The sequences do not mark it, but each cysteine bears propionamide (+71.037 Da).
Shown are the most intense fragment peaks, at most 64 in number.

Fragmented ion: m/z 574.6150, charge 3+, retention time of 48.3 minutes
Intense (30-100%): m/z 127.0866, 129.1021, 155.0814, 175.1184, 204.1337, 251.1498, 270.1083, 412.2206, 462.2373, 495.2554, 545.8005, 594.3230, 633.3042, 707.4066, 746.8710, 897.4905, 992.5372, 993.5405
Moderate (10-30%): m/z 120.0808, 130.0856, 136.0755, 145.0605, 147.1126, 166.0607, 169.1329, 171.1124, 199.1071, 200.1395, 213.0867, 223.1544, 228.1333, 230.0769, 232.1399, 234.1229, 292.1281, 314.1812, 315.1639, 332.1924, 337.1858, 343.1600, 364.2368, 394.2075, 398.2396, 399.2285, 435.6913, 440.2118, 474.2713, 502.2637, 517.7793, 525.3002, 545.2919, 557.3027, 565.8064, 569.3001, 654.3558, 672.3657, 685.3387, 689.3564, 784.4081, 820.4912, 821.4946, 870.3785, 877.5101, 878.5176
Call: TPVGFIGVGNM[Oxidation]GNPM[Oxidation]AK
Probability correct: 0.90
Molecular formula: C74H120N20O23S2
Intensity explained: 22%
Bond coverage: 6 of 16
From protein: 3-hydroxyisobutyrate dehydrogenase, mitochondrial (HIBADH, Q2HJD7)
Residues: 40-56
Measured neutral mass: 1720.823 Da
Explained peaks: 120.0808 is Imm-F, 129.1021 is y1-H2O, 130.0856 is y1-NH3, 147.1126 is y1, 171.1124 is a2, 199.1071 is b2, 200.1395 is y2-H2O, 337.1858 is b4-H2O, 398.2396 is y4-CH4SO, 462.2373 is y4, 474.2713 is a5, 502.2637 is b5, 569.3001 is y6-CH4SO, 633.3042 is y6, 654.3558 is b7-H2O, 672.3657 is b7

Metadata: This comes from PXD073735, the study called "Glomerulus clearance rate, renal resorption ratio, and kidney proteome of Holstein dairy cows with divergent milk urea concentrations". Sampled organism(s): Bos taurus. Conditions of this sample: strain: German Holstein; material: kidney cortex and medulla; medium: total mixed ration, 15% crude protein. The peptides result from digestion with trypsin. The peptides were measured on Q Exactive HF.